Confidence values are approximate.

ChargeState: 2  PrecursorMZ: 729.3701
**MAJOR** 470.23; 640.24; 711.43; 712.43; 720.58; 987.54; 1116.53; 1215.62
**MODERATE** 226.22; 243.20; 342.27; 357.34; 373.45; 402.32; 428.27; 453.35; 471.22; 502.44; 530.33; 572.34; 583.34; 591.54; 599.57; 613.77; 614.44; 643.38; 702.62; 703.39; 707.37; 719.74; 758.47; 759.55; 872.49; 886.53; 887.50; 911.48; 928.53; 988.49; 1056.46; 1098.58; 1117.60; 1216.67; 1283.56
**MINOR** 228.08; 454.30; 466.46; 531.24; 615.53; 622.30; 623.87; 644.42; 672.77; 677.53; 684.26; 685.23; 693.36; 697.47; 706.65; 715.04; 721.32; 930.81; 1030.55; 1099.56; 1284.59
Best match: NQVETQDLQNLR
Reliability: 99%
Precursor error: -0.9 ppm
Matched intensity: 51%
Observed mass: 1456.726 Da
Annotated peaks:
mz,ion
243.20,b2
342.27,b3
402.32,y3
471.22,b4
530.33,y4
531.24,y4+i
572.34,b5
643.38,y5
672.77,y11²⁺
720.58,precursor-H2O²⁺
758.47,y6
759.55,y6+i
886.53,y7
887.50,y7+i
911.48,b8-NH3
928.53,b8
987.54,y8
988.49,y8+i
1056.46,b9
1098.58,y9-H2O
1116.53,y9
1117.60,y9+i
1215.62,y10
1216.67,y10+i
1283.56,b11
1284.59,b11+i

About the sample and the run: Species listed for the study: Bathymodiolus thermophilus and Bathymodiolus azoricus. Digestion enzyme: trypsin. Expect fragment mass errors of up to 0.5 m/z.